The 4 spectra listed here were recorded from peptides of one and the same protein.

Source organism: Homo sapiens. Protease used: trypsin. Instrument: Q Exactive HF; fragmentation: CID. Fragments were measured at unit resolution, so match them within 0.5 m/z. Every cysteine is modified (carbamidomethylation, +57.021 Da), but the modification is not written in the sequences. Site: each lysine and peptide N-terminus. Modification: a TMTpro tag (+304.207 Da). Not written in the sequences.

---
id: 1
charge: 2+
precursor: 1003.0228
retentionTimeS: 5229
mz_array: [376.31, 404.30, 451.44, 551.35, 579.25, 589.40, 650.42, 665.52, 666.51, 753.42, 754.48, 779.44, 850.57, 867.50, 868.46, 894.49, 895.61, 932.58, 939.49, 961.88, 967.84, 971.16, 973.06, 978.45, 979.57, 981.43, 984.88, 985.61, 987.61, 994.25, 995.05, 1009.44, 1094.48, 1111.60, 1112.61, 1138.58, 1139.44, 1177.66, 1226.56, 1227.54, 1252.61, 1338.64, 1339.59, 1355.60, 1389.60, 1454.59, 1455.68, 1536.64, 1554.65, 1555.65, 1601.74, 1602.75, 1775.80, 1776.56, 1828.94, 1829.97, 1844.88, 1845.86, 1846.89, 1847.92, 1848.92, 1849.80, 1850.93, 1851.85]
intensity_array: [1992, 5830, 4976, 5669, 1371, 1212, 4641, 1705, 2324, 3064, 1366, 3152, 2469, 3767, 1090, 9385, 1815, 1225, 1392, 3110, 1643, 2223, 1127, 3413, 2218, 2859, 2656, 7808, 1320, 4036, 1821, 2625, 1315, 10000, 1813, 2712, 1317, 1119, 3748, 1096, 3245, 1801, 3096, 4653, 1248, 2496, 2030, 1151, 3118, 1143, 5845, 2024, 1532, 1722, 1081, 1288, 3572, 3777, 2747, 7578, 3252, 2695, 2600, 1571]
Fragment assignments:
mz,ion
451.44,y1
579.25,y2
666.51,y3
753.42,y4
867.50,y5
1111.60,y7
1226.56,y8
1355.60,y9
1454.59,y10
1601.74,y11
404.30,b1
551.35,b2
650.42,b3
779.44,b4
894.49,b5
1009.44,b6
1138.58,b7
1252.61,b8
1339.59,b9
1554.65,b11
1094.48,y7-NH3
1338.64,y9-NH3
1536.64,b11-H2O
376.31,a1
994.25,precursor-H2O^2
754.48,y4 13C
868.46,y5 13C
895.61,b5 13C
1112.61,y7 13C
1139.44,b7 13C
1227.54,y8 13C
1455.68,y10 13C
1555.65,b11 13C
1602.75,y11 13C
Top hit: VFVEDDENSSQK
Match probability: 0.99

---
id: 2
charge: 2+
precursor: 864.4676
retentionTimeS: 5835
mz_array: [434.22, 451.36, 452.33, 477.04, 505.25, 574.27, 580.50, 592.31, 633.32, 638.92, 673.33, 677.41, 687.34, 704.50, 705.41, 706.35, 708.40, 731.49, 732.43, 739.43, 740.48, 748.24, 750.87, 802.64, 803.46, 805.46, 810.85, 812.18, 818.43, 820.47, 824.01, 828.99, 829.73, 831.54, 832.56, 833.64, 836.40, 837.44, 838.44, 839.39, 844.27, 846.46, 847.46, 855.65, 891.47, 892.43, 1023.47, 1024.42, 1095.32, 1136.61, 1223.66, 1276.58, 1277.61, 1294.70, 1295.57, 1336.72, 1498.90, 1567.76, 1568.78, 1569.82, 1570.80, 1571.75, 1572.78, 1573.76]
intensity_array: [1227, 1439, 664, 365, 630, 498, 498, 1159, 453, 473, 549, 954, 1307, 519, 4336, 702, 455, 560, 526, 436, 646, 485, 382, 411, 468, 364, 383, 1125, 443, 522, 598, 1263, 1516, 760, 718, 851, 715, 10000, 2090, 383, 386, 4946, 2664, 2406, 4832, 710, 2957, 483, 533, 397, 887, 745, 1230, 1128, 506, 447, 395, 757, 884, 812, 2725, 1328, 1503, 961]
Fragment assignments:
mz,ion
451.36,y1
580.50,y2
740.48,y3
837.44,y4
1023.47,y5
1136.61,y6
1223.66,y7
1294.70,y8
434.22,b1
505.25,b2
592.31,b3
705.41,b4
891.47,b5
1277.61,b8
820.47,y4-NH3
1276.58,y8-H2O
574.27,b3-H2O
687.34,b4-H2O
677.41,a4
855.65,precursor-H2O^2
706.35,b4 13C
838.44,y4 13C
892.43,b5 13C
1024.42,y5 13C
1295.57,y8 13C
Top hit: EASLWPCEK
Match probability: 0.99

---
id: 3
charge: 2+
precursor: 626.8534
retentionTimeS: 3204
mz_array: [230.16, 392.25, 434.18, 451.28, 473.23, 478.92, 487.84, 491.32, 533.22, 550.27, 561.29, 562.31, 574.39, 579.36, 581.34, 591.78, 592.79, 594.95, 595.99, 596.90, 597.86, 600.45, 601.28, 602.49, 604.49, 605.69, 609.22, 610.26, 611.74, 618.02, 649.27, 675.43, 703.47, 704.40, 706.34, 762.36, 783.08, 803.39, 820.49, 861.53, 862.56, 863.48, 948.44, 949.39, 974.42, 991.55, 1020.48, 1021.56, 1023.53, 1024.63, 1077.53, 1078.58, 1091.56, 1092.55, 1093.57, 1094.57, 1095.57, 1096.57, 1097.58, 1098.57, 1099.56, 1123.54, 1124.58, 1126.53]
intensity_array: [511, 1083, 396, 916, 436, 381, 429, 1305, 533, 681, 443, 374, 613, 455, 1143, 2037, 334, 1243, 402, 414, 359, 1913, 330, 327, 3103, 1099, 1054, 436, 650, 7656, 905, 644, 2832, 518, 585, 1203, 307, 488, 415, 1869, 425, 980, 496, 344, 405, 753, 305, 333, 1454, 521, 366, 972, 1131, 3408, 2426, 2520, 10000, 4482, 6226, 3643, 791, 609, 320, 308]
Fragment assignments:
mz,ion
550.27,y4
649.27,y5
762.36,y6
861.53,y7
392.25,b1
491.32,b2
604.49,b3
703.47,b4
863.48,b5
991.55,b6
1078.58,b7
533.22,y4-NH3
473.23,b2-H2O
675.43,a4
618.02,precursor-H2O^2
704.40,b4 13C
862.56,y7 13C
Top hit: SVIVCQSR
Match probability: 0.99

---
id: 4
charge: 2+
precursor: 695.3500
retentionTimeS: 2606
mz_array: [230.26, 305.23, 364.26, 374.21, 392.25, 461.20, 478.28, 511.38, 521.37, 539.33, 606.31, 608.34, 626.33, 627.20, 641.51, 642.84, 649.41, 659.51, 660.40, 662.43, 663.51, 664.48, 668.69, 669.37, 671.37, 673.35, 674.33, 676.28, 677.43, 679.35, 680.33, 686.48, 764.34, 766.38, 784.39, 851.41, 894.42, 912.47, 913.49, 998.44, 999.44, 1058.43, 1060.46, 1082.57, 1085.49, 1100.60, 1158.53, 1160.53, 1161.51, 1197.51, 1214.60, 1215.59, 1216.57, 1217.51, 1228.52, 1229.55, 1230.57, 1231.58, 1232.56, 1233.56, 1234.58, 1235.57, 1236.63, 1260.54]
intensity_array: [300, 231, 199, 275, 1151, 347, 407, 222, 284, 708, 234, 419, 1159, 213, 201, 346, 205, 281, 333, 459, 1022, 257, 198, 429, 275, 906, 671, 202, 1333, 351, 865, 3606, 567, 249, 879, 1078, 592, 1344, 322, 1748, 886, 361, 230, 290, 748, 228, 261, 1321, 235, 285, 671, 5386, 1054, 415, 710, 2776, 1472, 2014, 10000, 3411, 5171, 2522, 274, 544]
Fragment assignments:
mz,ion
478.28,y4
606.31,y5
764.34,y7
851.41,y8
998.44,y9
392.25,b1
539.33,b2
626.33,b3
784.39,b5
912.47,b6
1100.60,b8
1215.59,b9
374.21,y3-NH3
461.20,y4-NH3
676.28,y6-NH3
521.37,b2-H2O
608.34,b3-H2O
679.35,b4-H2O
680.33,b4-NH3
766.38,b5-H2O
894.42,b6-H2O
1082.57,b8-H2O
1197.51,b9-H2O
364.26,a1
511.38,a2
669.37,a4
686.48,precursor-H2O^2
627.20,b3 13C
913.49,b6 13C
1216.57,b9 13C
Top hit: SFSASQSTDR
Match probability: 0.99

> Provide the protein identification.
Zinc finger and BTB domain-containing protein 21 (ZBTB21, Q9ULJ3).

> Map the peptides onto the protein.
VFVEDDENSSQK (135-146), SVIVCQSR (148-155), SFSASQSTDR (409-418), EASLWPCEK (905-913).

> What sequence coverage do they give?
Of the 1066 residues in the protein, the peptides cover 39, or 4%.